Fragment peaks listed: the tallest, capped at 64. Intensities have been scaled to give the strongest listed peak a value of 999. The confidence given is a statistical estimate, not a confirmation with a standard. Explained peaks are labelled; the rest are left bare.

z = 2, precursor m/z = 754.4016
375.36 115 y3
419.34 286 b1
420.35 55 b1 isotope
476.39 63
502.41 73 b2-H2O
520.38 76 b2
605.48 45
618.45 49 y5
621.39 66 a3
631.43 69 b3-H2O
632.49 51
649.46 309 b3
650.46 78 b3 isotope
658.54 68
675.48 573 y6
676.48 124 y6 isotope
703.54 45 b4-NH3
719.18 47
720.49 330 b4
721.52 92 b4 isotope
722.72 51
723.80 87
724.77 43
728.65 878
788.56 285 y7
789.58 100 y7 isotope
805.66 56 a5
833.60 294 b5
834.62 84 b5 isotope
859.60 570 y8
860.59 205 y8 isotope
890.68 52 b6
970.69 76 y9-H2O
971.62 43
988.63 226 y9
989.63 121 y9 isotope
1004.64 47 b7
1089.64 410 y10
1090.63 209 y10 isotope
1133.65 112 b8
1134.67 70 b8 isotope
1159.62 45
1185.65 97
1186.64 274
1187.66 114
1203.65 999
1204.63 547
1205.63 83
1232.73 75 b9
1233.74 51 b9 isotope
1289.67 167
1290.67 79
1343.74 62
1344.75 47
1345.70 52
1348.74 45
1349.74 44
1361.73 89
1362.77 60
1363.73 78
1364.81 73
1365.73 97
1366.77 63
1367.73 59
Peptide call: [+304.2054]-NTEAIGNEVTR (99%)
Modifications: an iTRAQ 8-plex tag on the N-terminus
Mass error: -3.9 ppm
Bond coverage: 9 of 10
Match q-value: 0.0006
Observed mass: 1506.789 Da
Residues the ladder does not order: T10-R11

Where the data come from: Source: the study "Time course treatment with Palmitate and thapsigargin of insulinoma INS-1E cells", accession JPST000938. Taxon: Rattus rattus. The sample: material: INS-1E insulinoma cells; strain: INS-1E. The digestion used trypsin. These are CID spectra acquired on LTQ Orbitrap Velos. Expect fragment mass errors of up to 0.5 m/z.